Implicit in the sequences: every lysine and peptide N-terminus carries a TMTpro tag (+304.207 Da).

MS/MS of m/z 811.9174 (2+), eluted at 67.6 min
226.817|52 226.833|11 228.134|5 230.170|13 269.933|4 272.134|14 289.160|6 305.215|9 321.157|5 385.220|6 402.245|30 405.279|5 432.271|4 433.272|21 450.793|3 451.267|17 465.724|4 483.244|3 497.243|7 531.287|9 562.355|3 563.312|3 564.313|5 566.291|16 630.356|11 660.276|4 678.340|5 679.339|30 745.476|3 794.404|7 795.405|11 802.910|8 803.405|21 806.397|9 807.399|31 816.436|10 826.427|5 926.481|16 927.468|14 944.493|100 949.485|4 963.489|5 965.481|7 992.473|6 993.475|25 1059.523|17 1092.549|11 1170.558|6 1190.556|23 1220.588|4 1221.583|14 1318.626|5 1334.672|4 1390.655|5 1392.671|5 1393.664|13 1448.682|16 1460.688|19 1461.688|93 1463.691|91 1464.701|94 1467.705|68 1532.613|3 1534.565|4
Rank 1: QMDQWVELNR, confident
PTMs: only the fixed ones
Theoretical neutral mass: 1621.8207 Da
Mass error: -0.3 ppm
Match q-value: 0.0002
Precursor neutral mass: 1621.820 Da
Order not shown by the fragments: N9-R10
Identified fragments:
| m/z | ion |
|---|---|
| 289.160 | y2 |
| 402.245 | y3 |
| 531.287 | y4 |
| 630.356 | y5 |
| 816.436 | y6 |
| 944.493 | y7 |
| 1059.523 | y8 |
| 1190.556 | y9 |
| 433.272 | b1 |
| 564.313 | b2 |
| 679.339 | b3 |
| 807.399 | b4 |
| 993.475 | b5 |
| 1092.549 | b6 |
| 1221.583 | b7 |
| 1334.672 | b8 |
| 272.134 | y2-NH3 |
| 385.220 | y3-NH3 |
| 926.481 | y7-H2O |
| 927.468 | y7-NH3 |
| 405.279 | a1 |
| 965.481 | a5 |
| 802.910 | precursor-H2O++ |
| 803.405 | precursor-NH3++ |
| 305.215 | tag ion |

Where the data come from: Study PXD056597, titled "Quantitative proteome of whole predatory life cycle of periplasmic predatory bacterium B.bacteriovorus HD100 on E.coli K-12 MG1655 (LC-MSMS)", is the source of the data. Organism: Bdellovibrio bacteriovorus HD100. Sample conditions: strain: HD100 and K-12 MG1655; material: cell pellet; genotype: wild type; medium: Ca/HEPES buffer. The digestion used trypsin. Mass spectrometer used: Orbitrap Fusion Lumos.